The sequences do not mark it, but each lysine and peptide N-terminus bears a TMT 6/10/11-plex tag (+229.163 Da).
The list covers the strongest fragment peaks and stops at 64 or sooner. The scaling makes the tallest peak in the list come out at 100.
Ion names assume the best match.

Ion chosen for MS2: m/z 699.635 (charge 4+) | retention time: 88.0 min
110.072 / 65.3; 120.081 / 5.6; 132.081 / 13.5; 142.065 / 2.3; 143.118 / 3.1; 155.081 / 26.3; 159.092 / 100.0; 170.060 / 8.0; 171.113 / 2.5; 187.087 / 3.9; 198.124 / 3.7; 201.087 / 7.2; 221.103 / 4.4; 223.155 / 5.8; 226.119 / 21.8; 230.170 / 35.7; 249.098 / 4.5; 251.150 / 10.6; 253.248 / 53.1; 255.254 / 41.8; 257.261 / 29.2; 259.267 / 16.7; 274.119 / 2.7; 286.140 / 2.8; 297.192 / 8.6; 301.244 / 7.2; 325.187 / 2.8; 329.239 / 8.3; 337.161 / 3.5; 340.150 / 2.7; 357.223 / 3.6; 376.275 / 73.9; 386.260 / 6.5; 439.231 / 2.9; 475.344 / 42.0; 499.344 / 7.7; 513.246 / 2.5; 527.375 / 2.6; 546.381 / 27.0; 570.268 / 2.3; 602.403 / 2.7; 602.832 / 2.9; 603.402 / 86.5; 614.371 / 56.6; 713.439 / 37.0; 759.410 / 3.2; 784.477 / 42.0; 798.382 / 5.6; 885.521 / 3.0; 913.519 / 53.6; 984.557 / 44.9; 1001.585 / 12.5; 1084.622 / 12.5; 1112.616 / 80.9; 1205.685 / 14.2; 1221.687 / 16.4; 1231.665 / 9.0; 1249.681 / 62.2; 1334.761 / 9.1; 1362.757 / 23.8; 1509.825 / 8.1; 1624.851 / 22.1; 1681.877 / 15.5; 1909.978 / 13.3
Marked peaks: y1 +K (376.28) | y2 +V (475.34) | y3 +A (546.38) | y4 +G (603.40) | b1 +V (329.24) | b2 +G (386.26) | b3 +L (499.34) | b4 +D (614.37) | b5 +V (713.44) | b6 +A (784.48) | b7 +E (913.52) | b8 +A (984.56) | b9 +Q (1112.62) | b10 +H (1249.68) | b11 +L (1362.76) | b12 +F (1509.83) | b13 +D (1624.85) | b14 +G (1681.88) | b16 +LD (1909.98) | b10-H2O (1231.67) | a1 (301.24) | a7 (885.52) | a9 (1084.62) | a10 (1221.69) | a11 (1334.76) | GL-CO internal (143.12) | PG internal (155.08) | GL internal (171.11) | AE internal (201.09) | HL-CO internal (223.16) | PGA internal (226.12) | HL internal (251.15) | GLD internal (286.14) | PGAV internal (325.19) | AQH internal (337.16) | HLFD internal (513.25) | imm(H) (110.07) | imm(F) (120.08) | imm(W) (159.09) | intact tag (230.17)
Ranking:
1. VGLDVAEAQHLFDGLDWPGAVK [confident, 99%]
Molecular formula: C123[13C]8H201N29[15N]2O36
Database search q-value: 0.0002
Protein match: Dienelactone hydrolase domain-containing protein (KIW84_075466, A0A9D4VWR4)
Observed mass: 2794.511 Da
Order taken from the database: L15-D16, W17-P18

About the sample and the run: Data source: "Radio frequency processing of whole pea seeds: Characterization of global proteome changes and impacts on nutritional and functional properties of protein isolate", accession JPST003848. Sample origin: Lathyrus oleraceus subsp. oleraceus. Conditions of this sample: material: seed protein isolate. The protease here was trypsin. Instrument for these spectra: Q Exactive.